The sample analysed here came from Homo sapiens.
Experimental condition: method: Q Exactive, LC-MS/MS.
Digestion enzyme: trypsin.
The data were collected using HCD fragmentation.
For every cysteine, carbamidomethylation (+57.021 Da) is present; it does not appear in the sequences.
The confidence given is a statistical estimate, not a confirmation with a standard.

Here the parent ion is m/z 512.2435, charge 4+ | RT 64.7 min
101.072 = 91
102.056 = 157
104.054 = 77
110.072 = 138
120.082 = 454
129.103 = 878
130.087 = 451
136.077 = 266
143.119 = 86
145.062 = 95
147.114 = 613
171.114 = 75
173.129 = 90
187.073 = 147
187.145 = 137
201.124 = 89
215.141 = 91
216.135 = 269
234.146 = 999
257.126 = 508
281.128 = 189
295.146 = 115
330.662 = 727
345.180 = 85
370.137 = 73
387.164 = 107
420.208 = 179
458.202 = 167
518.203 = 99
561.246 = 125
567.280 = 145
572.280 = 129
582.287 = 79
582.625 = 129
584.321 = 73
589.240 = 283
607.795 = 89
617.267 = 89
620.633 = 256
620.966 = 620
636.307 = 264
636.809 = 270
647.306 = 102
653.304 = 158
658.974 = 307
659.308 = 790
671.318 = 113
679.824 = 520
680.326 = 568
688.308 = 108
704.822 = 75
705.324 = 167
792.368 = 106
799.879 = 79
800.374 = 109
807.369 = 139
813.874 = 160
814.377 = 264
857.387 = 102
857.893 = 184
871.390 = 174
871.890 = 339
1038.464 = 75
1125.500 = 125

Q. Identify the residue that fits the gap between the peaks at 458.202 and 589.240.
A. A difference of 131.038 is observed; it matches methionine (M), residue mass 131.040.

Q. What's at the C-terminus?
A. That is lysine (K).

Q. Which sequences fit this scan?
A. AN(+0.98)DRMVSGAYRQEFGESK 0.99

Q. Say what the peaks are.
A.
  234.146 y2
  129.103 y1-H2O
  147.114 y1
  680.326 y12^2 M+1
  679.824 y12^2
  120.082 immonium F
  130.087 y1-NH3
  658.974 y17^3
  589.240 b5
  636.809 y11^2 M+1
  216.135 y2-H2O
  136.077 immonium Y
  636.307 y11^2
  814.377 b14^2 M+1
  620.633 y16^3
  420.208 y4
  458.202 b4
  813.874 b14^2
  102.056 immonium E
  187.073 b2
  567.280 y5
  572.280 y9^2
  582.625 y15^3 M+1
  561.246 a5
  671.318 y12-NH3^2
  688.308 b6
  387.164 internal N(+0.98)DR
  518.203 internal N(+0.98)DRM
  145.062 internal SG
  101.072 immonium Q
  607.795 y10^2
  345.180 y3-H2O
  582.287 y15^3
  104.054 immonium M

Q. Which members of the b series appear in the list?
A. b2, b4, b5, b6 and b14.

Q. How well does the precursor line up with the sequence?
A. The m/z should be 512.2391 in theory, so the error is +8.6 ppm.

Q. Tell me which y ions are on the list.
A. y1, y2, y4, y5, y9, y10, y11, y12, y15, y16 and y17.